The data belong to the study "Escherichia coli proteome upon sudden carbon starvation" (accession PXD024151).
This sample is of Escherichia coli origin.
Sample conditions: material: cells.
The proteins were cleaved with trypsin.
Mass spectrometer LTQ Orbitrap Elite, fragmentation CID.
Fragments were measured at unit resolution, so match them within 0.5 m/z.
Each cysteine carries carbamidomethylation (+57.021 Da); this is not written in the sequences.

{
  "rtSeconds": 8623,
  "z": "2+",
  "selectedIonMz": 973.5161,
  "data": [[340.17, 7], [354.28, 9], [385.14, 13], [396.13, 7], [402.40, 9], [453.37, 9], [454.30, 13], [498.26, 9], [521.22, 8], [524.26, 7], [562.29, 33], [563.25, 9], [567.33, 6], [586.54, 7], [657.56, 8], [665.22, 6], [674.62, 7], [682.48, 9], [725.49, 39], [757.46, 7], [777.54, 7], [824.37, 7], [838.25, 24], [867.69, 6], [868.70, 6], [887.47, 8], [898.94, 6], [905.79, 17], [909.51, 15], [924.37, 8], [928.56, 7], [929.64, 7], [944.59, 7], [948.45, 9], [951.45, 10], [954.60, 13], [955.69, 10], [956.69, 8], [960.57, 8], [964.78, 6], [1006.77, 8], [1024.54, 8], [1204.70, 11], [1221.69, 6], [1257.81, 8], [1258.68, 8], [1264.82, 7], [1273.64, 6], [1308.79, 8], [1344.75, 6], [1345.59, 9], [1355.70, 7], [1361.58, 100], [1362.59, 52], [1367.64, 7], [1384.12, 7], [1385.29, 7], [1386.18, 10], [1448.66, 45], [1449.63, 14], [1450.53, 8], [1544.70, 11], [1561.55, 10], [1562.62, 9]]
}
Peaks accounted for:
402.40: y3
562.29: y4
838.25: y6
909.51: y7
1361.58: y11
1448.66: y12
1561.55: y13
385.14: b4
498.26: b5
682.48: b7
1221.69: b12
1544.70: b14
1344.75: y11-NH3
567.33: b6-H2O
777.54: b8-H2O
1204.70: b12-NH3
1367.64: b13-NH3
563.25: y4 isotope
1362.59: y11 isotope
1449.63: y12 isotope
1562.62: y13 isotope
Best hit: VGDLLSPLQNALYCINR 0.99
Modified residues: only the fixed ones
Chemical formula: C85H140N24O26S
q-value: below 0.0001
Residues the ladder does not order: V1-L4, L8-N10, I15-R17